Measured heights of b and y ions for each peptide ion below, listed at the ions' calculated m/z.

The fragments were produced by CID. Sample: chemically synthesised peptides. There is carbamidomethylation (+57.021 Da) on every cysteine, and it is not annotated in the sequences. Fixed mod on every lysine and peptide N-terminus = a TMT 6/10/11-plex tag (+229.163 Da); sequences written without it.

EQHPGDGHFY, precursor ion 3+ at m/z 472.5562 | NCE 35
[
- 182.081 ... 2 y1
- 312.669 ... 8 b3^2+
- 329.150 ... 19 y2
- 359.213 ... 9 b1
- 389.706 ... 2 b5^2+
- 396.669 ... 60 y7^2+
- 447.219 ... 5 b6^2+
- 466.208 ... 8 y3
- 487.271 ... 7 b2
- 523.230 ... 2 y4
- 529.228 ... 4 y9^2+
- 544.260 ... 100 b8^2+
- 617.794 ... 7 b9^2+
- 624.330 ... 33 b3
- 638.257 ... 1 y5
- 695.278 ... 3 y6
- 792.331 ... 10 y7
- 893.431 ... 1 b6
]

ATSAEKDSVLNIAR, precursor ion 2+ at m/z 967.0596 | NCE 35
[
- 301.207 ... 3 b1
- 359.240 ... 2 y3
- 402.255 ... 3 b2
- 473.283 ... 7 y4
- 489.287 ... 4 b3
- 560.324 ... 5 b4
- 581.329 ... 9 b7^2+
- 586.367 ... 6 y5
- 622.880 ... 11 y9^2+
- 624.845 ... 5 b8^2+
- 674.380 ... 6 b9^2+
- 685.436 ... 2 y6
- 687.401 ... 3 y10^2+
- 689.367 ... 10 b5
- 722.920 ... 3 y11^2+
- 730.922 ... 5 b10^2+
- 766.436 ... 5 y12^2+
- 772.468 ... 100 y7
- 787.943 ... 30 b11^2+
- 816.960 ... 12 y13^2+
- 844.485 ... 18 b12^2+
- 880.004 ... 20 b13^2+
- 887.495 ... 15 y8
- 1046.625 ... 6 b6
- 1161.652 ... 79 b7
- 1244.752 ... 11 y9
- 1248.684 ... 3 b8
- 1347.752 ... 5 b9
- 1373.795 ... 5 y10
- 1444.832 ... 4 y11
- 1460.836 ... 4 b10
- 1531.864 ... 5 y12
- 1574.879 ... 3 b11
- 1632.912 ... 6 y13
- 1687.963 ... 3 b12
- 1759.000 ... 11 b13
]

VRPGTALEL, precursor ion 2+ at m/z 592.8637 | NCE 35
[
- 261.145 ... 1 y2
- 320.211 ... 1 b4^2+
- 329.239 ... 5 b1
- 370.734 ... 3 b5^2+
- 406.253 ... 10 b6^2+
- 445.266 ... 1 y4
- 462.795 ... 26 b7^2+
- 485.340 ... 7 b2
- 527.316 ... 100 b8^2+
- 700.388 ... 7 y7
- 740.462 ... 1 b5
- 811.499 ... 6 b6
- 856.489 ... 5 y8
- 924.583 ... 12 b7
- 1053.625 ... 4 b8
]

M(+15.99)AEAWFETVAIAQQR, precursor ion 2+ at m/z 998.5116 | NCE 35
[
- 303.178 ... 4 y2
- 377.206 ... 9 b1
- 431.236 ... 10 y3
- 448.243 ... 5 b2
- 502.273 ... 54 y4
- 577.285 ... 22 b3
- 581.814 ... 1 y10^2+
- 615.357 ... 32 y5
- 648.322 ... 23 b4
- 686.394 ... 86 y6
- 710.373 ... 4 y12^2+
- 785.463 ... 37 y7
- 810.412 ... 8 y14^2+
- 834.402 ... 36 b5
- 886.510 ... 79 y8
- 981.470 ... 40 b6
- 1015.553 ... 55 y9
- 1110.513 ... 32 b7
- 1162.621 ... 100 y10
- 1211.560 ... 14 b8
- 1310.629 ... 16 b9
- 1348.701 ... 81 y11
- 1381.666 ... 27 b10
- 1419.738 ... 74 y12
- 1494.750 ... 23 b11
- 1548.781 ... 25 y13
- 1565.787 ... 7 b12
- 1619.818 ... 33 y14
- 1693.846 ... 3 b13
- 1821.904 ... 6 b14
]

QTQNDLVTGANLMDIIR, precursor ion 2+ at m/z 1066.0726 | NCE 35
[
- 358.229 ... 11 b1
- 401.287 ... 20 y3
- 459.276 ... 7 b2
- 516.314 ... 5 y4
- 587.335 ... 9 b3
- 647.354 ... 3 y5
- 701.378 ... 12 b4
- 760.439 ... 7 y6
- 772.909 ... 1 y14^2+
- 816.405 ... 100 b5
- 836.938 ... 1 y15^2+
- 874.482 ... 9 y7
- 887.462 ... 1 y16^2+
- 929.489 ... 35 b6
- 945.519 ... 8 y8
- 1002.540 ... 36 y9
- 1028.557 ... 49 b7
- 1103.588 ... 51 y10
- 1129.605 ... 13 b8
- 1186.627 ... 6 b9
- 1202.656 ... 22 y11
- 1257.664 ... 10 b10
- 1315.740 ... 84 y12
- 1371.707 ... 7 b11
- 1430.767 ... 9 y13
- 1484.791 ... 6 b12
- 1544.810 ... 11 y14
- 1615.831 ... 4 b13
- 1672.869 ... 5 y15
- 1730.858 ... 18 b14
- 1773.916 ... 16 y16
- 1843.942 ... 3 b15
- 1957.026 ... 7 b16
]

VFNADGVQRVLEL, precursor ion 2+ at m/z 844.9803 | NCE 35
[
- 329.239 ... 9 b1
- 476.307 ... 5 b2
- 590.350 ... 9 b3
- 608.835 ... 18 b9^2+
- 629.398 ... 3 y5
- 658.370 ... 11 b10^2+
- 661.387 ... 5 b4
- 714.912 ... 18 b11^2+
- 757.457 ... 4 y6
- 776.414 ... 91 b5
- 779.433 ... 58 b12^2+
- 833.435 ... 4 b6
- 856.525 ... 1 y7
- 913.547 ... 100 y8
- 932.504 ... 12 b7
- 1028.573 ... 7 y9
- 1060.562 ... 5 b8
- 1099.611 ... 5 y10
- 1213.654 ... 7 y11
- 1360.722 ... 19 y12
]

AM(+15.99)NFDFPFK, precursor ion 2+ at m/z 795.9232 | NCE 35
[
- 376.276 ... 11 y1
- 620.397 ... 26 y3
- 767.465 ... 100 y4
- 824.381 ... 42 b5
- 882.492 ... 11 y5
- 971.449 ... 11 b6
]

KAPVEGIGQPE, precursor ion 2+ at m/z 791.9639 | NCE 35
[
- 245.113 ... 4 y2
- 430.193 ... 2 y4
- 492.318 ... 6 b5^2+
- 520.829 ... 6 b6^2+
- 577.371 ... 18 b7^2+
- 587.428 ... 5 b1
- 605.882 ... 11 b8^2+
- 658.465 ... 4 b2
- 669.911 ... 100 b9^2+
- 718.437 ... 9 b10^2+
- 854.586 ... 3 b4
- 925.463 ... 1 y9
- 983.629 ... 5 b5
- 1040.651 ... 2 b6
- 1153.734 ... 6 b7
- 1210.756 ... 5 b8
- 1338.815 ... 12 b9
]

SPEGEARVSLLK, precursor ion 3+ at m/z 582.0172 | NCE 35
[
- 317.202 ... 8 b1
- 376.276 ... 9 y1
- 472.826 ... 1 y6^2+
- 478.754 ... 10 b7^2+
- 489.360 ... 9 y2
- 508.345 ... 100 y7^2+
- 528.288 ... 1 b8^2+
- 543.298 ... 12 b3
- 571.804 ... 8 b9^2+
- 600.319 ... 3 b4
- 601.377 ... 20 y9^2+
- 602.444 ... 4 y3
- 628.346 ... 2 b10^2+
- 665.898 ... 1 y10^2+
- 684.888 ... 5 b11^2+
- 689.476 ... 10 y4
- 714.425 ... 30 y11^2+
- 729.362 ... 43 b5
- 788.544 ... 7 y5
- 800.399 ... 2 b6
]

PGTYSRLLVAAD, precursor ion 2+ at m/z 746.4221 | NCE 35
[
- 384.244 ... 2 b2
- 446.248 ... 13 b6^2+
- 485.292 ... 7 b3
- 502.790 ... 7 b7^2+
- 559.332 ... 31 b8^2+
- 601.356 ... 2 y6
- 608.866 ... 56 b9^2+
- 644.385 ... 100 b10^2+
- 648.355 ... 41 b4
- 679.903 ... 94 b11^2+
- 735.387 ... 2 b5
- 844.489 ... 6 y8
- 891.489 ... 2 b6
- 1004.573 ... 2 b7
- 1007.552 ... 7 y9
- 1108.600 ... 4 y10
- 1117.657 ... 4 b8
- 1165.621 ... 6 y11
- 1216.725 ... 4 b9
- 1287.762 ... 2 b10
]

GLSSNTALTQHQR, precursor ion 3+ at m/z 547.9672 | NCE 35
[
- 175.119 ... 12 y1
- 284.651 ... 6 y4^2+
- 303.178 ... 26 y2
- 335.175 ... 21 y5^2+
- 391.717 ... 29 y6^2+
- 400.276 ... 9 b2
- 427.236 ... 21 y7^2+
- 440.236 ... 47 y3
- 477.759 ... 24 y8^2+
- 487.308 ... 32 b3
- 534.781 ... 29 y9^2+
- 568.295 ... 44 y4
- 574.340 ... 18 b4
- 578.297 ... 6 y10^2+
- 669.343 ... 100 y5
- 670.362 ... 68 b11^2+
- 688.383 ... 35 b5
- 734.391 ... 35 b12^2+
- 782.427 ... 74 y6
- 789.430 ... 21 b6
- 853.464 ... 21 y7
- 860.468 ... 59 b7
- 954.512 ... 3 y8
- 973.552 ... 15 b8
- 1074.599 ... 3 b9
- 1202.658 ... 6 b10
]

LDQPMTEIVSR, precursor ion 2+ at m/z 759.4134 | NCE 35
[
- 343.254 ... 13 b1
- 361.219 ... 3 y3
- 458.281 ... 100 b2
- 474.303 ... 19 y4
- 586.340 ... 34 b3
- 603.346 ... 3 y5
- 683.393 ... 3 b4
- 704.394 ... 4 y6
- 814.433 ... 9 b5
- 835.434 ... 3 y7
- 915.481 ... 6 b6
- 932.487 ... 44 y8
- 1044.523 ... 39 b7
- 1060.546 ... 66 y9
- 1157.607 ... 12 b8
- 1175.573 ... 21 y10
- 1256.676 ... 7 b9
- 1343.708 ... 5 b10
]